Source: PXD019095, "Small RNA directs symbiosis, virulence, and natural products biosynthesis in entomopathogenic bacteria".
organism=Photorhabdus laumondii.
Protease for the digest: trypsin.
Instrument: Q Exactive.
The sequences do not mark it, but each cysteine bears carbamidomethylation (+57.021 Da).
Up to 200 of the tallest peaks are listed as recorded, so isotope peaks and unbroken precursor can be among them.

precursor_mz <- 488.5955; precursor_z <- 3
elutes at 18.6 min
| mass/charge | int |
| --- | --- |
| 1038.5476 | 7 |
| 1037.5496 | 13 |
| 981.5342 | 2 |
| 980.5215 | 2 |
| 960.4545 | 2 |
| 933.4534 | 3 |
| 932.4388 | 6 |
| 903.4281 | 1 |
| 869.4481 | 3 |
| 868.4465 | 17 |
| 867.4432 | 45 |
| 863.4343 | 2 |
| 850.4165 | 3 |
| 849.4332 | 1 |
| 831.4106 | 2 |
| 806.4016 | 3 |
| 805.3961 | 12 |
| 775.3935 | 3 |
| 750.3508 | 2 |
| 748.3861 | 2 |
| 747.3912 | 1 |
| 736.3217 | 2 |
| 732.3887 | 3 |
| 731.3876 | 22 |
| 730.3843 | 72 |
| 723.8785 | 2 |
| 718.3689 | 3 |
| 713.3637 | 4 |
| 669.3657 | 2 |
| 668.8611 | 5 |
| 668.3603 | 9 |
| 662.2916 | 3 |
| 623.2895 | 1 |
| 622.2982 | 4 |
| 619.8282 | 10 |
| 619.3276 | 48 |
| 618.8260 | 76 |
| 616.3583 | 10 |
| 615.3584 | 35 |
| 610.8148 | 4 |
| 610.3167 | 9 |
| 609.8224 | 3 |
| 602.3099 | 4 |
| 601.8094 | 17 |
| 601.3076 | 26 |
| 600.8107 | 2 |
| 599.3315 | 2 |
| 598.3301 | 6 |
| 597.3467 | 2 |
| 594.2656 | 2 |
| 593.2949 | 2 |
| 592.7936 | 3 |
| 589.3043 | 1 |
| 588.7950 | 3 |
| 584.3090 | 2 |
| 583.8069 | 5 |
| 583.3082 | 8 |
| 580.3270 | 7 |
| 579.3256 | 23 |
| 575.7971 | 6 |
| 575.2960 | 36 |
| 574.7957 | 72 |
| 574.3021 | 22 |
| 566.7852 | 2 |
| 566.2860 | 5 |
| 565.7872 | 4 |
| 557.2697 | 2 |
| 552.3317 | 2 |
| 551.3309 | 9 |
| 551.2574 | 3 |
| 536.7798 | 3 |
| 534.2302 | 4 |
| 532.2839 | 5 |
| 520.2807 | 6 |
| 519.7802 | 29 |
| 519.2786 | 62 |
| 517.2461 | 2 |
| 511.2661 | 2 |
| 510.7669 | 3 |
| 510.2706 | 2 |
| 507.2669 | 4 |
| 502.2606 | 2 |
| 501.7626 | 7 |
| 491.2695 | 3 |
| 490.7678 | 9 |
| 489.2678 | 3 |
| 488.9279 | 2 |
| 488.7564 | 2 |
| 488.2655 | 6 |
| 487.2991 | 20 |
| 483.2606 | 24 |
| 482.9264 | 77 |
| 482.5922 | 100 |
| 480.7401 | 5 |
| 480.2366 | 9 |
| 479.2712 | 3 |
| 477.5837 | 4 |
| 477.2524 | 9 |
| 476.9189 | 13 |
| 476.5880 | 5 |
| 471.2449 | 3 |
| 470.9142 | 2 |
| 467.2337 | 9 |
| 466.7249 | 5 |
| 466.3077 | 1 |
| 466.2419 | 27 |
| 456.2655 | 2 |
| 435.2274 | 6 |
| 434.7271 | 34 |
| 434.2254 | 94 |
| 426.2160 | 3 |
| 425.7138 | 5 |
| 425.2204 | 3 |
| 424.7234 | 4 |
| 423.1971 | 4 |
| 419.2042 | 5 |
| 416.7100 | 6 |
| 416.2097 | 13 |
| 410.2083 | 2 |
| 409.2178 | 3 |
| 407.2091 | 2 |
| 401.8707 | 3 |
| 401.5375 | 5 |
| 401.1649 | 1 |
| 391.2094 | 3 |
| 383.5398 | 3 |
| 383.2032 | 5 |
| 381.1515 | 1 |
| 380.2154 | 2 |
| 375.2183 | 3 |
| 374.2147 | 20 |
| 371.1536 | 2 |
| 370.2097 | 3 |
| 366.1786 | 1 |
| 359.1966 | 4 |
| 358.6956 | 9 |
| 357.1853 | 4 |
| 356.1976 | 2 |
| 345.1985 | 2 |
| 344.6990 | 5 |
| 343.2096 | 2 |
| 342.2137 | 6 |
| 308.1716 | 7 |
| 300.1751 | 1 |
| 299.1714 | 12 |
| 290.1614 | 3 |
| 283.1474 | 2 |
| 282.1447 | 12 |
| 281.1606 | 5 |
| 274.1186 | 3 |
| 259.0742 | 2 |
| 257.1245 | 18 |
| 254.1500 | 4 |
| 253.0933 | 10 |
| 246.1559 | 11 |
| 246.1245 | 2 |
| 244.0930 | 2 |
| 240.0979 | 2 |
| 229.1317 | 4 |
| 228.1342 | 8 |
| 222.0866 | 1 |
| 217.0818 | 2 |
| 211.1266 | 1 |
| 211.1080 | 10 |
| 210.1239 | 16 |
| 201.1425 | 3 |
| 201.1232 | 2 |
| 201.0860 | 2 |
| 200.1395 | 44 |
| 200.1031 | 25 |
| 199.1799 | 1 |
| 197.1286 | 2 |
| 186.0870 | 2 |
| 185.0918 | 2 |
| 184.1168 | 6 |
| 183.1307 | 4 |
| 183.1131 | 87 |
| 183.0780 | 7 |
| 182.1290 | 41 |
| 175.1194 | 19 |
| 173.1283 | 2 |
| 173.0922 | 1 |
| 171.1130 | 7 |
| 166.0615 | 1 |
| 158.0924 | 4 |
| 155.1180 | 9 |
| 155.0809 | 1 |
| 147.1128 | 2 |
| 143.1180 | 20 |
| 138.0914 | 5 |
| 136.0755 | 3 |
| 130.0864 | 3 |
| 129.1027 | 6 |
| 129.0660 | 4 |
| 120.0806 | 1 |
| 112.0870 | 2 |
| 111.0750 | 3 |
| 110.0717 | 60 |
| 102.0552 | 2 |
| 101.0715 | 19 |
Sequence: QVAQGIHDQLQAR, 99%
Modifications: none
Bond coverage: 11 of 12
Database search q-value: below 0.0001
Taxon: Photorhabdus laumondii
Assigned peaks: a1 = 101.0715 | imm H = 110.0717 | imm H isotope = 111.0750 | imm R-17 = 112.0870 | internal-VA-28 = 143.1180 | y1-17 = 158.0924 | internal-VA = 171.1130 | y1 = 175.1194 | internal-QG = 186.0870 | internal-AQ = 200.1031 | a2 = 200.1395 | a2 isotope = 201.1425 | b2-18 = 210.1239 | b2-17 = 211.1080 | b2-18 isotope = 211.1266 | b2 = 228.1342 | y2-17 = 229.1317 | internal-DQ = 244.0930 | y2 = 246.1559 | internal-HD = 253.0933 | internal-AQG = 257.1245 | b3-18 = 281.1606 | b3-17 = 282.1447 | b3-17 isotope = 283.1474 | b3 = 299.1714 | b3 isotope = 300.1751 | internal-GIH = 308.1716 | internal-VAQG = 356.1976 | y3-17 = 357.1853 | b7-18^2 = 358.6956 | b7-18^2 isotope = 359.1966 | internal-IHD = 366.1786 | internal-QLQ = 370.2097 | y3 = 374.2147 | y3 isotope = 375.2183 | internal-HDQ = 381.1515 | b4-18 = 409.2178 | b4-17 = 410.2083 | b8-18^2 = 416.2097 | b8-18^2 isotope = 416.7100 | internal-GIHD = 423.1971 | y7-17^2 = 425.7138 | y7-17^2 isotope = 426.2160 | y7^2 = 434.2254 | y7^2 isotope = 434.7271 | y7^2 2nd isotope = 435.2274 | b5-18 = 466.2419 | b9-18^2 = 480.2366 | b9-18^2 isotope = 480.7401 | p-18^3 = 482.5922 | p-18^3 isotope = 482.9264 | p-18^3 2nd isotope = 483.2606 | y8^2 = 490.7678 | y8^2 isotope = 491.2695 | y9-18^2 = 510.2706 | y9-17^2 = 510.7669 | y9-17^2 isotope = 511.2661 | y9^2 = 519.2786 | y9^2 isotope = 519.7802 | y9^2 2nd isotope = 520.2807 | b10-18^2 = 536.7798 | y10-18^2 = 574.3021 | y10-17^2 = 574.7957 | y10-17^2 isotope = 575.2960 | y10-17^2 2nd isotope = 575.7971 | b6-18 = 579.3256 | b6-18 isotope = 580.3270 | y10^2 = 583.3082 | y10^2 isotope = 583.8069 | y10^2 2nd isotope = 584.3090 | y5-17 = 598.3301 | y5-17 isotope = 599.3315 | b11-18^2 = 600.8107 | b11-17^2 = 601.3076 | b11-17^2 isotope = 601.8094 | b11-17^2 2nd isotope = 602.3099 | y11-17^2 = 610.3167 | y11-17^2 isotope = 610.8148 | y5 = 615.3584 | y5 isotope = 616.3583 | y11^2 = 618.8260 | y11^2 isotope = 619.3276 | y11^2 2nd isotope = 619.8282 | y12^2 = 668.3603 | y12^2 isotope = 668.8611 | y12^2 2nd isotope = 669.3657 | y6-17 = 713.3637 | y6 = 730.3843 | y6 isotope = 731.3876 | p^2 = 732.3887 | b8-18 = 831.4106 | y7-17 = 850.4165 | y7 = 867.4432 | y7 isotope = 868.4465 | y7 2nd isotope = 869.4481 | b9-17 = 960.4545 | y8 = 980.5215 | y8 isotope = 981.5342 | y9 = 1037.5496 | y9 isotope = 1038.5476